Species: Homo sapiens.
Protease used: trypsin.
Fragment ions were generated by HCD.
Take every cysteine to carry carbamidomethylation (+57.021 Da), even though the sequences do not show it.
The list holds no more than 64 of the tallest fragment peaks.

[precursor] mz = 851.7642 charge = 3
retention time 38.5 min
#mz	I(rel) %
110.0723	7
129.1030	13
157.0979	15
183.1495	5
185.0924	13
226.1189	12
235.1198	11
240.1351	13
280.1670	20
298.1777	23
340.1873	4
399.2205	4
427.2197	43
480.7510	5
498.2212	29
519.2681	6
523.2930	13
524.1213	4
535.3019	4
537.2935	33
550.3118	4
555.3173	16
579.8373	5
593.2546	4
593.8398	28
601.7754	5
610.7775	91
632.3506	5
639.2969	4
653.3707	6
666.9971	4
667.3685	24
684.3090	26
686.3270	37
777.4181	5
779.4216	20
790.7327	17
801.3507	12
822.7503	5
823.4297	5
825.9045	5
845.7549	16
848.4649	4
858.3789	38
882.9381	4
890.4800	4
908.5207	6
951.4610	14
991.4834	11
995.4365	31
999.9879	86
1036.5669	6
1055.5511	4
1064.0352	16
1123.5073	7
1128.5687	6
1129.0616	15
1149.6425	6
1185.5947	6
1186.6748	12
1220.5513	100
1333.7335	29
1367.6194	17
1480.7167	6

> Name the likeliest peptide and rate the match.
SPLEKPHNGLLFPQHGDYQYGR - 99%

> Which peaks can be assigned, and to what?
686.3270 [y(5)]; 801.3507 [y(6)]; 858.3789 [y(7)]; 995.4365 [y(8)]; 498.2212 [y(8)++]; 1123.5073 [y(9)]; 1220.5513 [y(10)]; 610.7775 [y(10)++]; 1367.6194 [y(11)]; 684.3090 [y(11)++]; 1480.7167 [y(12)]; 825.9045 [y(14)++]; 882.9381 [y(15)++]; 951.4610 [y(16)++]; 999.9879 [y(17)++]; 1064.0352 [y(18)++]; 1128.5687 [y(19)++]; 822.7503 [y(21)+++]; 185.0924 [b(2)]; 298.1777 [b(3)]; 427.2197 [b(4)]; 555.3173 [b(5)]; 480.7510 [b(9)++]; 537.2935 [b(10)++]; 1186.6748 [b(11)]; 593.8398 [b(11)++]; 1333.7335 [b(12)]; 667.3685 [b(12)++]; 848.4649 [b(15)++]; 601.7754 [y(10)-H2O++]; 991.4834 [y(17)-NH3++]; 280.1670 [b(3)-H2O]; 1055.5511 [b(10)-H2O]; 157.0979 [a(2)]; 845.7549 [p-H2O+++]; 226.1189 [int. PQ]; 235.1198 [int. PH]; 340.1873 [int. PLE]; 519.2681 [int. PHNGL]; 632.3506 [int. PHNGLL]; 110.0723 [H immonium]; 1129.0616 [y(19)++ iso1]